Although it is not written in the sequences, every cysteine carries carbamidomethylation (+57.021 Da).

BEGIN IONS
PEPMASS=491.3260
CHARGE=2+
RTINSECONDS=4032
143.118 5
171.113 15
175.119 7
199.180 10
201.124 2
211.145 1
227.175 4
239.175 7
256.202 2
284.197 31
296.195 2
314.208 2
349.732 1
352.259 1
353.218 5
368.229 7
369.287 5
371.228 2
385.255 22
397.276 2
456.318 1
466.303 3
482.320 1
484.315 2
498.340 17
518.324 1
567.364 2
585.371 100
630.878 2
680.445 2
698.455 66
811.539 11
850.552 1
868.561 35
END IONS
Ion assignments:
ion	m/z
a2+	143.12
b2+	171.11
y1+	175.12
internal LL-CO	199.18
internal LS	201.12
internal LP	211.15
internal LL	227.18
a3+	256.20
b3+	284.20
internal LLS-H2O	296.20
internal LLS	314.21
y6++	349.73
y3-NH3+	368.23
internal GLLS	371.23
y3+	385.26
a5+	456.32
b5-H2O+	466.30
precursor-H2O++	482.32
b5+	484.32
y4+	498.34
y5-H2O+	567.36
y5+	585.37
y6-H2O+	680.45
y6+	698.46
y7+	811.54
y8-H2O+	850.55
y8+	868.56
Likeliest peptide: LGLLSLPLR [99%]
Modifications: none; Formula: C46H84N12O11; Theoretical neutral mass: 980.6383 Da; Mass error: -0.8 ppm; Backbone bonds with an ion: 7 of 8; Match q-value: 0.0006; Protein: Josephin-2 (JOSD2, Q8TAC2); Position in protein: 114-122; Termini: one end was not made by the enzyme; Residues whose order the peaks leave open: P7-L8

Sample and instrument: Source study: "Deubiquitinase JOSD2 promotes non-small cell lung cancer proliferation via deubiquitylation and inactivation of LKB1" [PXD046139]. This one is from Homo sapiens. The sample: material: cell lysate affinity pull-down. The protein sample was treated with trypsin for digestion. The instrument in this experiment was Q Exactive Plus; ions were fragmented by HCD.